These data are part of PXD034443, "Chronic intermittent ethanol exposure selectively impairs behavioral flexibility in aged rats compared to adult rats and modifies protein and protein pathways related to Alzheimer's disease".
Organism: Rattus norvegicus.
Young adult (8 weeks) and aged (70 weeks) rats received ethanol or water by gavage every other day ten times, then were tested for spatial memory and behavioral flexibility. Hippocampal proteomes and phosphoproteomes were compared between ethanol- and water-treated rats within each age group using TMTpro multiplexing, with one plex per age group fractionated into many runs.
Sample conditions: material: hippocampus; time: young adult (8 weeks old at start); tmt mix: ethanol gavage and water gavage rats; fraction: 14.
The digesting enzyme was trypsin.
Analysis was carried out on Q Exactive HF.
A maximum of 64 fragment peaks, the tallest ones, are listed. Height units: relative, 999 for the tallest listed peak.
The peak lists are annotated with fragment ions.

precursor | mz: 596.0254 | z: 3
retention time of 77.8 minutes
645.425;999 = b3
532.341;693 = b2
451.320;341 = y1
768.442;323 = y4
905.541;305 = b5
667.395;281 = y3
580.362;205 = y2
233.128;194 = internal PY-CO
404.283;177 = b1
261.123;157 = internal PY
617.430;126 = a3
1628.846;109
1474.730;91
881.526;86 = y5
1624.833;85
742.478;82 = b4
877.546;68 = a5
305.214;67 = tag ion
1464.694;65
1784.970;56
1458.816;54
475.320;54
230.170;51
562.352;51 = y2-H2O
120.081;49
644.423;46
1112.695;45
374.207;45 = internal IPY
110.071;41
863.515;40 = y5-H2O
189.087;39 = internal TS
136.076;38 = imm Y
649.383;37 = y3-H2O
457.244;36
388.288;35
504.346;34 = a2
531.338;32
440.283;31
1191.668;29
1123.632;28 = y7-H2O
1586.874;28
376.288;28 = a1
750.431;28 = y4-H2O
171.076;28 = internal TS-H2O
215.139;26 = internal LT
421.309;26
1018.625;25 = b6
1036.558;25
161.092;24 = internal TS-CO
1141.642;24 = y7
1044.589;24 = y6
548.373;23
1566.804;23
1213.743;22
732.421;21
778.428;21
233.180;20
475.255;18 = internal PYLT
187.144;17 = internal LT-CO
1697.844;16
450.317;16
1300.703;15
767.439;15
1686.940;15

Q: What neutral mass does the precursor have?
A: 1785.054 Da, i.e. (m/z − 1.00728) × 3.

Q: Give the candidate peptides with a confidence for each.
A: [TMTpro]-VQIPYLTSEK[TMTpro]
Certainty: 99%

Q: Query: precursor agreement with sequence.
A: With a calculated m/z of 596.0251, the error comes to +0.6 ppm.

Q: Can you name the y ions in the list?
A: y1, y2, y3, y4, y5, y6 and y7.

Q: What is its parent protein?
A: Similar to RalBP1 associated Eps domain containing protein 2 (RalBP1-interacting protein 2) (Predicted) (Reps2, A6K2P2), residues 148 to 157.

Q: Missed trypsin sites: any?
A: No site was missed.